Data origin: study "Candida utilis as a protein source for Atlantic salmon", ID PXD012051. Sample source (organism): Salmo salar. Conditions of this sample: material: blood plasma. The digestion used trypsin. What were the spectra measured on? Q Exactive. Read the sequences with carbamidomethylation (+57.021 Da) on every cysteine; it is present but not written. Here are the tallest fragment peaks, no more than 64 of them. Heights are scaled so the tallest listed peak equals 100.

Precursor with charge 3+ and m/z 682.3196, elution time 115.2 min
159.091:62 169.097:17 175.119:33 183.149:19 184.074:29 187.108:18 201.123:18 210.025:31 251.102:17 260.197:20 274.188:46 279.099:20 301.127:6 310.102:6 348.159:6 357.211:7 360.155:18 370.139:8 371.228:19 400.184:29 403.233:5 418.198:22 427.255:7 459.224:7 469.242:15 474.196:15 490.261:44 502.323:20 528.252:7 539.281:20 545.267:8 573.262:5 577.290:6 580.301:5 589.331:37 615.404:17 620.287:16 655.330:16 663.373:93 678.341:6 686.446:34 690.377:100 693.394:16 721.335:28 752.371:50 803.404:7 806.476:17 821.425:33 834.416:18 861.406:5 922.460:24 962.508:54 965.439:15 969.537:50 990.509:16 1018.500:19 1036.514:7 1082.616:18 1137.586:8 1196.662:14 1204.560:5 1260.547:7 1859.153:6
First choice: NPDFVSYWNTMTVSEVR - 99%
Chemical formula: C91H133N23O29S; Calculated monoisotopic mass: 2043.9360 Da; Precursor error: +0.5 ppm; Bonds covered: 11 of 16; Species: Salmo salar; Measured neutral mass: 2043.937 Da; Order not fixed by the main ion series: N1-F4, S6-W8
Peaks accounted for: immonium W = 159.091 | y1 = 175.119 | y2 = 274.188 | b3-NH3 = 310.102 | internal PDF = 360.155 | y3 = 403.233 | internal PDFV = 459.224 | b4 = 474.196 | y4 = 490.261 | b5 = 573.262 | y5 = 589.331 | y6 = 690.377 | y7-H2O = 803.404 | y7 = 821.425 | y8 = 922.460 | y9-H2O = 1018.500 | y9 = 1036.514 | y10-H2O = 1204.560